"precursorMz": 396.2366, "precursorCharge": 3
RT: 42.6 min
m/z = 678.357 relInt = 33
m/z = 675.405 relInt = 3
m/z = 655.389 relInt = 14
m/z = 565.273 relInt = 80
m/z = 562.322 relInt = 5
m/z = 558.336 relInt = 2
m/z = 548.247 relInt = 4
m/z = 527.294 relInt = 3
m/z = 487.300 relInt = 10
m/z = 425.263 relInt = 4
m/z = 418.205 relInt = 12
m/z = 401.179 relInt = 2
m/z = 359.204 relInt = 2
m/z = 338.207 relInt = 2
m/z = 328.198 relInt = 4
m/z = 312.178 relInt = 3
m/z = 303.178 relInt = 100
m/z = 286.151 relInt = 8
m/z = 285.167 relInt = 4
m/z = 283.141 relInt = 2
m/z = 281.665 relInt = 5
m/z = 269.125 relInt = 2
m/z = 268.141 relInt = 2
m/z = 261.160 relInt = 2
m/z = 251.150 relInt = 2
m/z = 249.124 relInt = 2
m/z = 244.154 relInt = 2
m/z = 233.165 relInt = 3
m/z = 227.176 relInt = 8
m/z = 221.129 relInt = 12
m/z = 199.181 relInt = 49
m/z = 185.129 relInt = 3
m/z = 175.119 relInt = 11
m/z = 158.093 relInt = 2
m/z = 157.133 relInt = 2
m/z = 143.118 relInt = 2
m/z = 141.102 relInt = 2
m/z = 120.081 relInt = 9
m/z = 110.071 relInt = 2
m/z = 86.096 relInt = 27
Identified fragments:
- y4, 487.300
- y4++, 244.154
- y5 +A, 558.336
- y6 +P, 655.389
- y6++, 328.198
- b2 +TF, 249.124
- a2, 221.129
- imm(L/I), 86.096
- imm(F), 120.081
Match: TFLAVPAPSRK
Probability correct: 0.90
Elemental formula: C55H91N15O14
Mass error: +0.8 ppm
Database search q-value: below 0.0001
Observed mass: 1185.688 Da

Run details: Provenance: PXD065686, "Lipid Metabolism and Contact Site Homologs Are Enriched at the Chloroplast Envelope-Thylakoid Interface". Sample from Lathyrus oleraceus. Enzymatic digestion was performed using trypsin. The data come from Orbitrap Eclipse.